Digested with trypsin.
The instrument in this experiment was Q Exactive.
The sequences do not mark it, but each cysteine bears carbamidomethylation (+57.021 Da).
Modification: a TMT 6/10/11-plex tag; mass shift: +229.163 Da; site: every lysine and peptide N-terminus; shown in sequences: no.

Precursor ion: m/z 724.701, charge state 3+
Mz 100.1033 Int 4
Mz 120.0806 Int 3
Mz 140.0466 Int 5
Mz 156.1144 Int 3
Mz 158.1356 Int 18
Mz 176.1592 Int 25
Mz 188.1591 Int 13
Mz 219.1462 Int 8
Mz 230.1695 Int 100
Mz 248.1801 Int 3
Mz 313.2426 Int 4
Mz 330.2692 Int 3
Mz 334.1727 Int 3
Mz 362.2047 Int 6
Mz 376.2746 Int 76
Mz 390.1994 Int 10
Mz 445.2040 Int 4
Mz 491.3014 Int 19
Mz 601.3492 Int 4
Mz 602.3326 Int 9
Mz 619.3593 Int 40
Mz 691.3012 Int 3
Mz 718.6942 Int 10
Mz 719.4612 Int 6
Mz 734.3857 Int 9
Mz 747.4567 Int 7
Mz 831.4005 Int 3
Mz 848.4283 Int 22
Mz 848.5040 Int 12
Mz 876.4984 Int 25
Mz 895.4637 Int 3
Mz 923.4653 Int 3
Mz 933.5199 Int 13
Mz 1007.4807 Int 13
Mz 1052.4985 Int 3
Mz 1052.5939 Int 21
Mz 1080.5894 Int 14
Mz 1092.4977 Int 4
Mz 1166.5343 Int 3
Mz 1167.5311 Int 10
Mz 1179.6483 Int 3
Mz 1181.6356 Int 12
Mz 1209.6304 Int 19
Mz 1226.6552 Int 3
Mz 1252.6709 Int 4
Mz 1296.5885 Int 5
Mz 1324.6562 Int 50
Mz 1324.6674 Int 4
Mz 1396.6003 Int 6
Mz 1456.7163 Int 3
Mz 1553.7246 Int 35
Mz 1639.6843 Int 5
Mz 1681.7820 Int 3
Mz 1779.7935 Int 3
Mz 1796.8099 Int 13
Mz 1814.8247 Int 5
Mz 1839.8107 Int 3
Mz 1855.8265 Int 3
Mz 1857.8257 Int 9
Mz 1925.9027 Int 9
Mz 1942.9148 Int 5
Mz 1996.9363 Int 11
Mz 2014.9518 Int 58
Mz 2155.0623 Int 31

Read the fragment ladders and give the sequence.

The neutral mass calculated from the precursor m/z 724.701 and charge 3+ is 2171.081 Da.

y ladder as read from the C-terminus, with water plus a proton (19.018) as the base:
y1 376.2746: +357.2568 = K(+229.16)
y2 491.3014: +115.0268 = D
y3 619.3593: +128.0579 = Q
y4 734.3857: +115.0264 = D
y5 848.4283: +114.0426 = N
y7 1092.4977: +244.0694 = a gap, perhaps D + E, or M(+15.99) + P
y9 1296.5885: +204.0908 = a gap, perhaps F + G
The last y ion falls 875.50 short of MH+, which corresponds to residues left unassigned

b series, N-terminal end first, starting from the mass of a proton (1.007):
b1 390.1994: +389.1921 = C(+57.02) with the terminal +229.16
b2 747.4567: +357.2573 = K(+229.16)
b3 876.4984: +129.0417 = E
b4 933.5199: +57.0215 = G
b5 1080.5894: +147.0695 = F
b6 1209.6304: +129.0410 = E
b7 1324.6562: +115.0258 = D
b9 1553.7246: +229.0684 = a gap, perhaps D + N
b10 1681.7820: +128.0574 = Q
b11 1796.8099: +115.0279 = D
MH+ minus water minus the last b ion: 357.27 = K(+229.16)

CKEGFEDNDQDK matches; calculated mass 2171.077 Da.

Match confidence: 99%
Explained peaks:
* 230.1695 = whole tag
* 376.2746 = y1
* 1324.6562 = b7
* 619.3593 = y3
* 1553.7246 = b9
* 876.4984 = b3
* 848.4283 = y5
* 1052.5939 = a5
* 1209.6304 = b6
* 491.3014 = y2
* 1080.5894 = b5
* 933.5199 = b4
* 1796.8099 = b11
* 848.5040 = a3
* 1181.6356 = a6
* 390.1994 = b1
* 718.6942 = precursor-H2O 3+
* 734.3857 = y4
* 602.3326 = y3-NH3
* 747.4567 = b2
* 362.2047 = a1
* 719.4612 = a2
* 1296.5885 = y9
* 1092.4977 = y7
* 601.3492 = y3-H2O
* 1681.7820 = b10
* 1779.7935 = b11-NH3
* 831.4005 = y5-NH3
* 120.0806 = Imm-F